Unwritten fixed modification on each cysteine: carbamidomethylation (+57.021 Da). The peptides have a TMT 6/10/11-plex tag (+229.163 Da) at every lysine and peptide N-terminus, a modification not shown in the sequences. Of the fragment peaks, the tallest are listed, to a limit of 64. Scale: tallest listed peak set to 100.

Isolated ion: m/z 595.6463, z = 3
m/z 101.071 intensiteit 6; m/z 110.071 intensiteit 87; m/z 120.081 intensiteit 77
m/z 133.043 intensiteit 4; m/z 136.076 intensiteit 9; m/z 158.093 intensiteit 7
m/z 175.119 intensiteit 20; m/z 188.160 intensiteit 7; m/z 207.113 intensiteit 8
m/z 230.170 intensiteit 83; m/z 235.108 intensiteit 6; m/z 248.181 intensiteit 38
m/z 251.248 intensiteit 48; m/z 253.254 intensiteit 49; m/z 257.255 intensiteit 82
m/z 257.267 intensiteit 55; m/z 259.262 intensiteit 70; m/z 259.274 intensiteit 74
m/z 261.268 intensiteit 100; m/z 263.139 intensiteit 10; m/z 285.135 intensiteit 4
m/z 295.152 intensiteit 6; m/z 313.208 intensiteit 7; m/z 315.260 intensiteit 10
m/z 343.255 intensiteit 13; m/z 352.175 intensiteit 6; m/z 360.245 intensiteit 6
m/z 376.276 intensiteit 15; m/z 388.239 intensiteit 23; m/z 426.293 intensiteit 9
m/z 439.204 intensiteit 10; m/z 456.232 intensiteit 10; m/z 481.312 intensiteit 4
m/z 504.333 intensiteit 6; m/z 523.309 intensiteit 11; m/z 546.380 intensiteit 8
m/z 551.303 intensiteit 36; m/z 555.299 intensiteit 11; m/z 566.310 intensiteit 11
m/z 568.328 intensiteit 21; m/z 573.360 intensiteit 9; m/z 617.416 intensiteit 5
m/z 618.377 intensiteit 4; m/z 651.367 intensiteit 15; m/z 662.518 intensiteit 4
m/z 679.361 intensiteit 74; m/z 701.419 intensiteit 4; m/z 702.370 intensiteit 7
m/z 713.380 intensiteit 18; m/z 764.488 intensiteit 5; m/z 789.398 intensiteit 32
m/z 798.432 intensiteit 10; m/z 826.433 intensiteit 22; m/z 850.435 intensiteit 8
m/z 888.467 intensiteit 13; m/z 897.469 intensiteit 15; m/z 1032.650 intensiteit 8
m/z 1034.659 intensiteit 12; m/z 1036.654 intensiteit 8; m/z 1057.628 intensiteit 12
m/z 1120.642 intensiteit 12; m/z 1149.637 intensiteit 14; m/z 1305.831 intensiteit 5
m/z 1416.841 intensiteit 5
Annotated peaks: 110.071 (imm H), 230.170 (whole tag), 120.081 (imm F), 679.361 (b_4+), 551.303 (b_3+), 789.398 (y_7+), 388.239 (b_2+), 826.433 (b_5+), 175.119 (y_1+), 651.367 (a_4+), 897.469 (b_6+), 888.467 (y_8+), 523.309 (a_3+), 555.299 (y_5+), 439.204 (y_4-NH3+), 456.232 (y_4+), 798.432 (a_5+), 136.076 (imm Y), 702.370 (y_6+), 158.093 (y_1-NH3+), 101.071 (imm Q), 352.175 (y_3-NH3+), 360.245 (a_2+), 295.152 (y_2-NH3+)
Best match: GTYQFAVSFVSGHR
P(correct): 0.99
Elemental formula: C79[13C]4H122N21[15N]O22 | Monoisotopic mass: 1783.9209 Da | Precursor error: -2.1 ppm | Share of listed intensity explained: 43% | Bonds covered: 10 of 13 | Neutral mass: 1783.917 Da

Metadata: Sample origin: Mytilus galloprovincialis. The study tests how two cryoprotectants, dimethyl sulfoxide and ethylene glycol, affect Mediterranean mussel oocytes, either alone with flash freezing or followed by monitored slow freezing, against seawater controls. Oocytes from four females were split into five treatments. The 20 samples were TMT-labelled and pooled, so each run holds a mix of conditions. Sample details: material: oocytes; multiplexed conditions: seawater control, DMSO 1.5 M, ethylene glycol 1.5 M, each cryoprotectant with flash freezing or monitored slow freezing; fraction: 8. Digest: trypsin. Data were collected on LTQ Orbitrap Elite.